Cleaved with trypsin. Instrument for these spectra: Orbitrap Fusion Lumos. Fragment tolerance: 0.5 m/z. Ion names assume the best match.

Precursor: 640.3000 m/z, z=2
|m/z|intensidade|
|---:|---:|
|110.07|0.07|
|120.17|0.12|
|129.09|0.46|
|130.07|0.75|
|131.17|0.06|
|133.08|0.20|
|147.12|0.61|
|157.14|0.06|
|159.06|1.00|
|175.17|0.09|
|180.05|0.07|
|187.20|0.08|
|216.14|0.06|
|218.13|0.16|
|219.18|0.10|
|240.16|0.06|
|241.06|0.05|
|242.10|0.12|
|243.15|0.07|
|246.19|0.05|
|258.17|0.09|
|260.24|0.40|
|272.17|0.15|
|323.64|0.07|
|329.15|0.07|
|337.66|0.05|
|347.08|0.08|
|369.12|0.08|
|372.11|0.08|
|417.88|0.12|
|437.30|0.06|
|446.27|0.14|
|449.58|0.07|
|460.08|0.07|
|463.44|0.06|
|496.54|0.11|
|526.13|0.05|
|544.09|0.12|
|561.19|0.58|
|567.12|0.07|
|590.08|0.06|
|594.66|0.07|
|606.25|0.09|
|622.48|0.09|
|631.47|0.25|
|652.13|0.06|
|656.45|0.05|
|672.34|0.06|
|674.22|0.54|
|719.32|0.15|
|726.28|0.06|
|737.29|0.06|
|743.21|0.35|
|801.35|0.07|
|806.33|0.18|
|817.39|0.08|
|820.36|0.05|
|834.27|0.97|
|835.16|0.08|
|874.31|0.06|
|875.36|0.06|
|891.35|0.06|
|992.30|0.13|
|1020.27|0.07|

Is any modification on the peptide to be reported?
Modified: yes (carbamidomethylation on C2 and carbamidomethylation on C6).

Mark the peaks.
a1 129.09 | y1-NH3 130.07 | y1 147.12 | immonium W 159.06 | y2-H2O 242.10 | y2 260.24 | y6++ or b6++ 417.88 | y3 446.27 | b4-NH3 544.09 | b4 561.19 | y4 606.25 | p-H2O++ 631.47 | b5 674.22 | y5 719.32 | a6 806.33 | b6 or y6 834.27 | b7 1020.27

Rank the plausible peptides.
RC(+57.02)EDIC(+57.02)WIK
Certainty: very strong, 99%

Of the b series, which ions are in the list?
b4, b5 and b7.

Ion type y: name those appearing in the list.
y1, y2, y3, y4 and y5.